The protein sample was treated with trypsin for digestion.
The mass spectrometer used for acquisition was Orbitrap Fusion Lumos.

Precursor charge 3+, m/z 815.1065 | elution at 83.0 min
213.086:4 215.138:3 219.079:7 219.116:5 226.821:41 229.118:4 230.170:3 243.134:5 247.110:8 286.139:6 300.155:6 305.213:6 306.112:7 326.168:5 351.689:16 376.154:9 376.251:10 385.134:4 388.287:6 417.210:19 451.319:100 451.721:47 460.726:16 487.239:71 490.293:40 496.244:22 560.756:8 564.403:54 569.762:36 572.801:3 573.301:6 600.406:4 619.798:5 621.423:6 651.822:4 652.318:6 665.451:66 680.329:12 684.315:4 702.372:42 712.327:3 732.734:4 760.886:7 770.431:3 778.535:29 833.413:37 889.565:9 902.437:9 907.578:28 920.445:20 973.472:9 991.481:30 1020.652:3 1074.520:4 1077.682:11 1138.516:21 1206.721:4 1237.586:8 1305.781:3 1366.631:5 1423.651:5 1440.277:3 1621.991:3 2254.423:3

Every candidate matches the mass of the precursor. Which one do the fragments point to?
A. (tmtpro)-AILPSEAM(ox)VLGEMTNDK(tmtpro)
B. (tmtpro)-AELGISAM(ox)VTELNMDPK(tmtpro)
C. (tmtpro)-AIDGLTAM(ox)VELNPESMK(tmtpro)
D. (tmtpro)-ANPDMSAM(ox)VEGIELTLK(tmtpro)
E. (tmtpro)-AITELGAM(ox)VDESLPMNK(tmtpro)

Answer D: (tmtpro)-ANPDMSAM(ox)VEGIELTLK(tmtpro).

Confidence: 0.99
Assignments: 213.086 [internal-PD], 215.138 [internal-LT], 219.079 [internal-MS], 219.116 [internal-M(ox)V-CO], 229.118 [internal-VE], 243.134 [internal-IE], 247.110 [internal-M(ox)V], 286.139 [internal-VEG], 300.155 [internal-EGI], 305.213 [cleaved tag], 306.112 [internal-SAM(ox)], 376.154 [internal-M(ox)VE], 376.251 [b1+], 451.319 [y1+], 490.293 [b2+], 564.403 [y2+], 665.451 [y3+], 702.372 [b4+], 778.535 [y4+], 833.413 [b5+], 889.565 [y5-H2O+], 902.437 [b6-H2O+], 907.578 [y5+], 920.445 [b6+], 973.472 [b7-H2O+], 991.481 [b7+], 1020.652 [y6+], 1074.520 [b8-CH4SO+], 1077.682 [y7+], 1138.516 [b8+], 1206.721 [y8+], 1237.586 [b9+], 1305.781 [y9+], 1366.631 [b10+], 1423.651 [b11+]